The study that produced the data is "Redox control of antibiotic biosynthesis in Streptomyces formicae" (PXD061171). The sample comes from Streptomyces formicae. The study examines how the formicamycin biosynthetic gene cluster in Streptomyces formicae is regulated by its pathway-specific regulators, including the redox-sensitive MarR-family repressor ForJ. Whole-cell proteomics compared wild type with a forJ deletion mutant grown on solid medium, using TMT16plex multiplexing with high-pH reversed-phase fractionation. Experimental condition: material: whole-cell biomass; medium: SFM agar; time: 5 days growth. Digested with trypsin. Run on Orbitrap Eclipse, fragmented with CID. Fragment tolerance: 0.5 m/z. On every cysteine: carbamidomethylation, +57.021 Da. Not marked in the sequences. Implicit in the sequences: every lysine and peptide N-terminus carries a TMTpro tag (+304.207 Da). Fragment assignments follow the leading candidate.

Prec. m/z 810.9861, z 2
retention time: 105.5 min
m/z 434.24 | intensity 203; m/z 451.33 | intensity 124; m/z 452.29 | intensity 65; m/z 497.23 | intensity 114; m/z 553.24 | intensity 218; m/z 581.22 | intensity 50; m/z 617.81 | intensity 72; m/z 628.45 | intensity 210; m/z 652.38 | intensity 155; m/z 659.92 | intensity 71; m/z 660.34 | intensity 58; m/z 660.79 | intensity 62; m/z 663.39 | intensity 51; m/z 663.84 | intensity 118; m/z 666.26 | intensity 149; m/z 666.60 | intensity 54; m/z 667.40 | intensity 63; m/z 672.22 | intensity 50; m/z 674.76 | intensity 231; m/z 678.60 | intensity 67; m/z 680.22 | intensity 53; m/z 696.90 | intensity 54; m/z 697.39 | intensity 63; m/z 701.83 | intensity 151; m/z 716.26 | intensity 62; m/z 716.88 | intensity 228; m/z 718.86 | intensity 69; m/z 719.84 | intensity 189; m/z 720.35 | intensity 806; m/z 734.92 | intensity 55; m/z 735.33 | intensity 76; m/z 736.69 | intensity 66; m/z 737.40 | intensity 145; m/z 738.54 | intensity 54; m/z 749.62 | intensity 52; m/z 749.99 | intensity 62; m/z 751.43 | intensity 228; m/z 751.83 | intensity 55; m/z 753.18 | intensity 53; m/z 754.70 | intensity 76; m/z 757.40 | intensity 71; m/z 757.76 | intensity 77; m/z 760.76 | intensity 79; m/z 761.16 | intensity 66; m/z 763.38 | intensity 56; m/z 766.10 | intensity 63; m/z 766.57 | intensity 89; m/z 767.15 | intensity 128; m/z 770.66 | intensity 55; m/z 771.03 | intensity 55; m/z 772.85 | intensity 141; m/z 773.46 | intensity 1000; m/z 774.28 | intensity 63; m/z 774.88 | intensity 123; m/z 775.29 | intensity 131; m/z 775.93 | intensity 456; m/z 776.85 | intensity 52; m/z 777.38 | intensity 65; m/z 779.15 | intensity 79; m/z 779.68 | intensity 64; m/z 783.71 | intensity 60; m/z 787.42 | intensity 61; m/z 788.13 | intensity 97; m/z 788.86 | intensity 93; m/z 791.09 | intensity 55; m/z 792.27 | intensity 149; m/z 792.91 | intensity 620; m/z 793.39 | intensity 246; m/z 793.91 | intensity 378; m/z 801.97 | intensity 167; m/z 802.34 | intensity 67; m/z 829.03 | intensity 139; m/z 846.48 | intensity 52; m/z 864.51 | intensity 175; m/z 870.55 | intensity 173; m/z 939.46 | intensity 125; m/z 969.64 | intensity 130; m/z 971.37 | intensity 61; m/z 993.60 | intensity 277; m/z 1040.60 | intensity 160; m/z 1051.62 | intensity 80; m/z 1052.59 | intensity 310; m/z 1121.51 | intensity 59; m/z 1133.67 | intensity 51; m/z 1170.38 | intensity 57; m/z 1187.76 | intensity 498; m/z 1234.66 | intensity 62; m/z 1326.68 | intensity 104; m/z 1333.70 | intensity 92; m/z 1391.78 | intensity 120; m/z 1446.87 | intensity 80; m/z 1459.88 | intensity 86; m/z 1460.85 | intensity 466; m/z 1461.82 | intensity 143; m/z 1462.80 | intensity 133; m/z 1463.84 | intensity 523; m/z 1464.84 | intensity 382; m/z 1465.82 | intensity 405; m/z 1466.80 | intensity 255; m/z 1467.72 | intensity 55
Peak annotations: 628.45 y5, 757.40 y6, 870.55 y7, 969.64 y8, 1040.60 y9, 1187.76 y10, 434.24 b1, 581.22 b2, 652.38 b3, 751.43 b4, 864.51 b5, 993.60 b6, 1121.51 b7, 1234.66 b8, 1333.70 b9, 1446.87 b10, 846.48 b5-H2O, 553.24 a2, 801.97 precursor-H2O(2+)
Rank 1: EFAVLEQLVLR
How sure: 99%
Formula: C69[13C]7H126N16[15N]2O20
Theoretical neutral mass: 1619.9571 Da
Mass error: +0.3 ppm
Bonds covered: 10 of 10
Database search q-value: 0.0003
Source protein: Two-component response regulator (KY5_5520, A0A291QG52)
Position in protein: 155-165
Order not fixed by the main ion series: none